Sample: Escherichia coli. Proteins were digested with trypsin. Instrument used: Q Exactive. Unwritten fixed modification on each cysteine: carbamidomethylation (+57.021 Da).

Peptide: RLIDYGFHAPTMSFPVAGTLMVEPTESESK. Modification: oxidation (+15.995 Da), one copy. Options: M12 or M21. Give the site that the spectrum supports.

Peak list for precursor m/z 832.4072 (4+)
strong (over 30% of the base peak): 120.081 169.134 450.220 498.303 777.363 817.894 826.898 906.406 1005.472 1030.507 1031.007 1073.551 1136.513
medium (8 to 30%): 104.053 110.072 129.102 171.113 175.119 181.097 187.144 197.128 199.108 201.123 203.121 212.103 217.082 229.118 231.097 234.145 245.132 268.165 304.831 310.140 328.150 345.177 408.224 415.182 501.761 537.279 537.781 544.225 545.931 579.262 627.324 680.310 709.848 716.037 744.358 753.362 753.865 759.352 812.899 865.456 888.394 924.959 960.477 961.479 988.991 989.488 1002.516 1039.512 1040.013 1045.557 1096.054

Take b(14)^2+ at 826.898, b(16)^2+ at 924.959 and y(10) at 1136.513: this evidence fits M12 and not M21. The modification resides on M12; written in full, RLIDYGFHAPTM[Oxidation]SFPVAGTLMVEPTESESK.

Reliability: 99%
Annotated peaks:
104.053  imm M
110.072  imm H
120.081  imm F
129.102  y(1)-18
169.134  internal-PV-28
171.113  internal-VA
181.097  internal-PT-18
197.128  internal-PV
199.108  internal-PT
201.123  internal-ID-28
217.082  internal-ES
229.118  internal-ID
231.097  internal-TE
234.145  y(2)
245.132  internal-LM
268.165  internal-PVA
310.140  internal-EPT-18
328.150  internal-EPT
345.177  y(3)-18
415.182  internal-PTES
450.220  y(4)
498.303  b(4)
501.761  b(8)^2+
537.279  b(9)^2+
537.781  b(9)^2+ isotope
544.225  internal-PTESE
579.262  y(5)
627.324  b(11)-18^2+
680.310  y(6)
709.848  b(12)^2+
744.358  b(13)-18^2+
753.362  b(13)^2+
753.865  b(13)^2+ isotope
759.352  y(7)-18
777.363  y(7)
817.894  b(14)-18^2+
826.898  b(14)^2+
865.456  b(7)
888.394  y(8)-18
906.406  y(8)
924.959  b(16)^2+
960.477  b(17)^2+
988.991  b(18)^2+
989.488  b(18)^2+ isotope
1002.516  b(8)
1005.472  y(9)
1030.507  b(19)-18^2+
1031.007  b(19)-17^2+
1039.512  b(19)^2+
1040.013  b(19)^2+ isotope
1045.557  a(9)
1073.551  b(9)
1096.054  b(20)^2+
1136.513  y(10)